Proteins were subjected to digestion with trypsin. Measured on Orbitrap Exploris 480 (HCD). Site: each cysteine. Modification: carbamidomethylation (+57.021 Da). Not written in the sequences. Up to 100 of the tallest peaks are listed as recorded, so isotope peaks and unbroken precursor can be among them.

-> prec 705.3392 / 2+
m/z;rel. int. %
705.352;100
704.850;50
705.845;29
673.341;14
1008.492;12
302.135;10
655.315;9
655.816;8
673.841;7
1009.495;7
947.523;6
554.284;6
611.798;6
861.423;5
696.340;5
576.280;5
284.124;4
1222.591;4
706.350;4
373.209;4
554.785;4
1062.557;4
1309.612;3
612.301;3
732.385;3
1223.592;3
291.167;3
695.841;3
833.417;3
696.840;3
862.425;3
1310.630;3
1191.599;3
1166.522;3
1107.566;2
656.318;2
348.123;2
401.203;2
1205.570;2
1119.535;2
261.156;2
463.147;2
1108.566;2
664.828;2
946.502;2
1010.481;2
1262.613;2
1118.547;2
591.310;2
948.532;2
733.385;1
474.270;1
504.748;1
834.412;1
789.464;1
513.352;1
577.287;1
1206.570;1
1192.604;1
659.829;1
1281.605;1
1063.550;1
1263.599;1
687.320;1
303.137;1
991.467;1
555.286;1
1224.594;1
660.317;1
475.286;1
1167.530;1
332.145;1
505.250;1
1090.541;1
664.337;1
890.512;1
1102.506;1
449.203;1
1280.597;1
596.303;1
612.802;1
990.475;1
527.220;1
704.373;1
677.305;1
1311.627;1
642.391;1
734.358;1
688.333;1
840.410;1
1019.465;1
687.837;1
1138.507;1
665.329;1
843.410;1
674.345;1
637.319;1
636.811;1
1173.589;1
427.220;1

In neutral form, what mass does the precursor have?
By the relation M = (m/z − 1.00728) × 2, M is 1408.664 Da.

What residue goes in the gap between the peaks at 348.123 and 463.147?
gap=115.024; residue=aspartate (D); residue mass=115.027

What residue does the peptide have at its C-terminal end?
Lysine [K].

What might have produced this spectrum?
M(+15.99)AEDGTFERLPK, 0.99

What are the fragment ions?
| m/z | ion |
|---|---|
| 284.124 | b3-CH4SO |
| 348.123 | b3 |
| 463.147 | b4 |
| 474.270 | y8 2+ |
| 513.352 | y4 |
| 527.220 | b9 2+ |
| 596.303 | y10 2+ |
| 642.391 | y5 |
| 673.341 | precursor-CH4SO 2+ |
| 673.841 | precursor-CH4SO 2+ isotope |
| 674.345 | precursor-CH4SO 2+ 2nd isotope |
| 696.340 | precursor-H2O 2+ |
| 696.840 | precursor-H2O 2+ isotope |
| 789.464 | y6 |
| 890.512 | y7 |
| 947.523 | y8 |
| 948.532 | y8 isotope |
| 1062.557 | y9 |
| 1166.522 | b10 |
| 1167.530 | b10 isotope |
| 1173.589 | y10-H2O |
| 1191.599 | y10 |
| 1192.604 | y10 isotope |

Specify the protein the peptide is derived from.
Small ribosomal subunit protein uS2 (rpsB, Q1D1H9), residues 123 to 134.